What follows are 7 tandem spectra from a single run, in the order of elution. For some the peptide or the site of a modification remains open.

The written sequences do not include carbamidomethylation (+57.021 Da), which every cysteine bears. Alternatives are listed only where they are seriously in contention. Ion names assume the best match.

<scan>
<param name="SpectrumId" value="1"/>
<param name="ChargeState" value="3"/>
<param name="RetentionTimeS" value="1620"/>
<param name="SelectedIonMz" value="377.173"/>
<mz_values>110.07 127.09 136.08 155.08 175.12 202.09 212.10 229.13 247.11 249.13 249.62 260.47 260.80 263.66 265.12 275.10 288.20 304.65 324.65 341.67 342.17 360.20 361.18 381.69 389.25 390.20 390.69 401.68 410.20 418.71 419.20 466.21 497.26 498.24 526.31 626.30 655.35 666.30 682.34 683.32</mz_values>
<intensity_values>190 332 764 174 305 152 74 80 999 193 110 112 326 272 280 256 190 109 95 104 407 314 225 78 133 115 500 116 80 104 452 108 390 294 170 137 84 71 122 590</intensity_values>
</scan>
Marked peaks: y1 +R (175.12), y3 +GQ (360.20), y4 +H (497.26), y4 2+ (249.13), y5 +Q[Deamidated] (626.30), y6 +G (683.32), y6 2+ (342.17), y7 2+ +P (390.69), y7 3+ (260.80), y8 2+ +G (419.20), y6-NH3 (666.30), b2-H2O (275.10), a2 (265.12), int GP-CO (127.09), int GP (155.08), int GPG (212.10), H immonium (110.07), Y immonium (136.08)
Plausible peptides: {"EYGPGQ[Deamidated]HGQR": "85%", "EYGPGQHGQ[Deamidated]R": "10%"}
Modified residues: deamidation on Q6
Bonds covered: 7 of 9
Residues the ladder does not order: E1-Y2, G8-Q9

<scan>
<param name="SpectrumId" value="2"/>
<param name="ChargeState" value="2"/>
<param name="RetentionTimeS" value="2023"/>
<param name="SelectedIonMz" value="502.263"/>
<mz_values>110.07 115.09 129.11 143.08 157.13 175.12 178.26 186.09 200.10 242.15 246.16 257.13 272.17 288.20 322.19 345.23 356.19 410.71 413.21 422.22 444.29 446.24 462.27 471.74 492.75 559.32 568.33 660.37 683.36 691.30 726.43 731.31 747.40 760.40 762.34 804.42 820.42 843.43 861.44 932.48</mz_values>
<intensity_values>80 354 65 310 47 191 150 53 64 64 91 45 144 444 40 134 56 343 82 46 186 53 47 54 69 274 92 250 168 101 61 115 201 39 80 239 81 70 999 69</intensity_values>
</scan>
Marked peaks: y1 +R (175.12), y2 +A (246.16), y3 +V (345.23), y4 +V (444.29), y5 +D (559.32), y6 +T (660.37), y7 +S (747.40), y8 +G (804.42), y9 +G (861.44), y10 +A (932.48), b2 +AA (143.08), b3 +G (200.10), b4 +G (257.13), y9-H2O (843.43), y9-H2O 2+ (422.22), a2 (115.09), int AGG (186.09)
Plausible peptides: {"AAGGSTDVVAR": "99%"}
Modified residues: none
Bonds covered: 10 of 10
Termini: one end was not made by the enzyme
Residues the ladder does not order: none

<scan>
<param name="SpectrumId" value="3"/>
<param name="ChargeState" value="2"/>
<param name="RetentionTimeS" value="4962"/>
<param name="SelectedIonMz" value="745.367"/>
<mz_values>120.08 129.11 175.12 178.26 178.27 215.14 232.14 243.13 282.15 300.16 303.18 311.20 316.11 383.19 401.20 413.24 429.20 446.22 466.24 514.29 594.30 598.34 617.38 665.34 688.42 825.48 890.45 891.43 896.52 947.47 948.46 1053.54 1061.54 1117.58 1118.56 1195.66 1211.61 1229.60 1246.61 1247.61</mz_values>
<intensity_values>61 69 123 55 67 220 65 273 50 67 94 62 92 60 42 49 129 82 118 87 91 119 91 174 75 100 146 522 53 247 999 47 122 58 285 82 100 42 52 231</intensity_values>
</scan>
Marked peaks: y1 +R (175.12), y2 +G (232.14), y3 +A (303.18), y4 +Y (466.24), y5 +Q (594.30), y6 +A (665.34), y8 +PQ[Deamidated] (891.43), y8 2+ (446.22), y9 +G (948.46), y10 +L (1061.54), y11 +G (1118.56), y12 +E (1247.61), b2 +IE (243.13), b4 +EG (429.20), y12-H2O (1229.60), a2 (215.14), a4 (401.20), int EGL-H2O (282.15), int EGL (300.16), int EEG (316.11)
Plausible peptides: {"IEEGLGPQ[Deamidated]AQYAGR": "98%"}
Modified residues: deamidation on Q8
Bonds covered: 11 of 13
Residues the ladder does not order: I1-E2, P7-Q8

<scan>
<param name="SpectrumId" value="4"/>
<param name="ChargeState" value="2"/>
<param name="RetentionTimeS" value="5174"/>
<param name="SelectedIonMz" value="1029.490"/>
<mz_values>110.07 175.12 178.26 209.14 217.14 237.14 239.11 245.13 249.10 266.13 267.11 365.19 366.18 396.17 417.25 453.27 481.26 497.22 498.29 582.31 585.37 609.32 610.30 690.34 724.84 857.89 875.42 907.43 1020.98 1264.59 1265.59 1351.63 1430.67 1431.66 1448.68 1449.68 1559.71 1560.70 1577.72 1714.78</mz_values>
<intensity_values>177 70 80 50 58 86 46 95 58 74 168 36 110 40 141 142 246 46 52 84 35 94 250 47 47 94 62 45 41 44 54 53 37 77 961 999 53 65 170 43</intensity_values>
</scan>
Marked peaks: y1 +R (175.12), y3 +IE (417.25), y6 +ASD (690.34), y8 +GQ (875.42), y12 (1264.59), y13 +S (1351.63), y14 +P (1448.68), y14 2+ (724.84), y15 +Q[Deamidated] (1577.72), y16 +H (1714.78), y16 2+ (857.89), y17 2+ +V (907.43), b2 +IM (245.13), b4 +VH (481.26), b5 +Q[Deamidated] (610.30), y14-H2O (1430.67), y14-NH3 (1431.66), y15-H2O (1559.71), y15-NH3 (1560.70), a2 (217.14), a4 (453.27), a5 (582.31), prec-NH3 2+ (1020.98), int VH-CO (209.14), int VH (237.14), int HQ[Deamidated]-CO (239.11), int HQ[Deamidated] (267.11), int VHQ[Deamidated] (366.18), int MVHQ[Deamidated] (497.22), H immonium (110.07), y12 M+1 (1265.59), y14 M+1 (1449.68)
Plausible peptides: {"IMVHQ[Deamidated]PSGGFQGQASDIER": "99%"}
Modified residues: deamidation on Q5
Bonds covered: 10 of 18
Residues the ladder does not order: I1-M2, G8-Q11, G12-Q13, A14-D16, I17-E18

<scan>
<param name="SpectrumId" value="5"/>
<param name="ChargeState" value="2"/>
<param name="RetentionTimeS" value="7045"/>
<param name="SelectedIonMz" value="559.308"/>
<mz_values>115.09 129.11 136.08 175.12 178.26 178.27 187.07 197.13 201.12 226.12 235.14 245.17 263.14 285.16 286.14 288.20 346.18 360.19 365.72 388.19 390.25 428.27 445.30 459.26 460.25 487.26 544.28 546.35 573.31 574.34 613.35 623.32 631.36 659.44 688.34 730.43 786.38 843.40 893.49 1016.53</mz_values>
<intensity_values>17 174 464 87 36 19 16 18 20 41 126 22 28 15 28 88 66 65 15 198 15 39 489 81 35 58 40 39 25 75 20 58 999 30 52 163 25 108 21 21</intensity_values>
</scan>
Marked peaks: y1 +R (175.12), y3 +NA (360.19), y4 +V (459.26), y9 (1016.53), b2 +VT (201.12)
Plausible peptides: {"VTNREGVNAR at M+2": "50%"}

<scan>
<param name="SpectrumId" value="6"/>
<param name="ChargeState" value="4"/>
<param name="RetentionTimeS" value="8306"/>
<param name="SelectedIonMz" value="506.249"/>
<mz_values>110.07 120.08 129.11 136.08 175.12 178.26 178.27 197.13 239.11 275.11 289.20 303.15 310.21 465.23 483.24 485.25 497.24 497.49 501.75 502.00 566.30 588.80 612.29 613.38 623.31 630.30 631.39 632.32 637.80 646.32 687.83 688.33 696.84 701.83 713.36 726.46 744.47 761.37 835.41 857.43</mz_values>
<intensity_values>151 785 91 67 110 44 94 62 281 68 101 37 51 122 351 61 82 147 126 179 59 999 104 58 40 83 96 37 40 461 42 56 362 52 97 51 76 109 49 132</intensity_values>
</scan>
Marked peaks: y1 +R (175.12), y3 +YF (485.25), y4 +F (632.32), y6 +PQ (857.43), y8 2+ +YR (588.80), y9 2+ +N[Deamidated] (646.32), y10 2+ +T (696.84), b2 +HT (239.11), b4 +PF (483.24), b5 +F (630.30), y9-NH3 2+ (637.80), y10-H2O 2+ (687.83), y10-NH3 2+ (688.33), y11-H2O 2+ (761.37), b4-H2O (465.23), b5-H2O (612.29), prec-H2O 4+ (501.75), prec-NH3 4+ (502.00), H immonium (110.07), F immonium (120.08), Y immonium (136.08)
Plausible peptides: {"HTPFFTN[Deamidated]YRPQFYFR": "99%"}
Modified residues: deamidation on N7
Bonds covered: 9 of 14
Residues the ladder does not order: H1-T2, P3-F4, Y8-R9, P10-Q11, Y13-F14

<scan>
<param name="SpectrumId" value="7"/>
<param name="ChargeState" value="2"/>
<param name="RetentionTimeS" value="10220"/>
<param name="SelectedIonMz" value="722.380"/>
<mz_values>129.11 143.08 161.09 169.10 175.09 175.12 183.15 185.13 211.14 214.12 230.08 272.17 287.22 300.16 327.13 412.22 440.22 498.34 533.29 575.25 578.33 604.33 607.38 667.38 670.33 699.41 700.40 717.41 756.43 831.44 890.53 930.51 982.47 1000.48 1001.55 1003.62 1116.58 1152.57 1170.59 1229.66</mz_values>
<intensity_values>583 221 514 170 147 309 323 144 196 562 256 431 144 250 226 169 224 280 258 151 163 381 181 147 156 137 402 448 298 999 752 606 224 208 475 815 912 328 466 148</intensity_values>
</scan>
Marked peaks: y2 +AA (161.09), y8 (699.41), y9 +G (756.43), b6 (575.25), b11 (1000.48), b13 +LG (1170.59), y2-H2O (143.08), b7-H2O (670.33), b11-H2O (982.47), b13-H2O (1152.57), a2 (175.09)
Plausible peptides: {"AMGTVDIGPGTLGLAA": "90%"}
Modified residues: none
Bonds covered: 6 of 15
Termini: one end was not made by the enzyme
Residues the ladder does not order: A1-D6, P9-T11, L12-G13

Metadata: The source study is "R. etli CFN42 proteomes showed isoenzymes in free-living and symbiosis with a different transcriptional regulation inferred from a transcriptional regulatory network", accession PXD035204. The sample under study is from Rhizobium etli CFN 42. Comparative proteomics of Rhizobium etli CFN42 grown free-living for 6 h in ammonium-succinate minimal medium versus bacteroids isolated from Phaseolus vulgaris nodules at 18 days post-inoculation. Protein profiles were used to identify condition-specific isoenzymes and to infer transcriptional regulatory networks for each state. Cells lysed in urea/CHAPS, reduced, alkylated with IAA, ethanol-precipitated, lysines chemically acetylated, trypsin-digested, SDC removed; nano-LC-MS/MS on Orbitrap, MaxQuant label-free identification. Conditions of this sample: strain: CFN42; material: free-living cells; setting: free-living culture; time: 6 h growth; medium: minimal medium with ammonium chloride and succinate. The protease used was trypsin. Instrument and fragmentation method: LTQ, HCD.